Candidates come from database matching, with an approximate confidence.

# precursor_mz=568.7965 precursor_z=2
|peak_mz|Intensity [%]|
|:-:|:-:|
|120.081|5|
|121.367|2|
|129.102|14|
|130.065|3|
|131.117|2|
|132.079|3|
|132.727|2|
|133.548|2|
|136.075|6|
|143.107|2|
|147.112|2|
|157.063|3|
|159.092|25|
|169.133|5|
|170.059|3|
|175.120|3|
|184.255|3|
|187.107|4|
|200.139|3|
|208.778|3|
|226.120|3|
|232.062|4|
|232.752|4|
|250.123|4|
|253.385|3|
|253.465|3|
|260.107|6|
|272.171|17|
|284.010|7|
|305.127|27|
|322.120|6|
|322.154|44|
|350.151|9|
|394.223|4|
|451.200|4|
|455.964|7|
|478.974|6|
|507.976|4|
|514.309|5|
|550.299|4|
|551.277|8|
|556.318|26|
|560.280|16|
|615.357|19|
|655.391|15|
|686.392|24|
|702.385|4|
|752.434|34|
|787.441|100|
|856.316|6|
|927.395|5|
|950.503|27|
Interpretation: WYTATNKPR, 99%
Precursor error: +0.9 ppm; Explained intensity: 55%; Organism: Homo sapiens; Precursor neutral mass: 1135.578 Da
Peaks accounted for: {"136.075": "imm(Y)", "159.092": "imm(W)", "175.120": "y1", "272.171": "y2", "322.154": "a2", "350.151": "b2", "394.223": "y7^2", "451.200": "b3", "514.309": "y4", "560.280": "p-NH3^2", "615.357": "y5", "686.392": "y6", "787.441": "y7", "950.503": "y8"}

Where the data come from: The biological material was derived from Homo sapiens. Precursors were fragmented using HCD.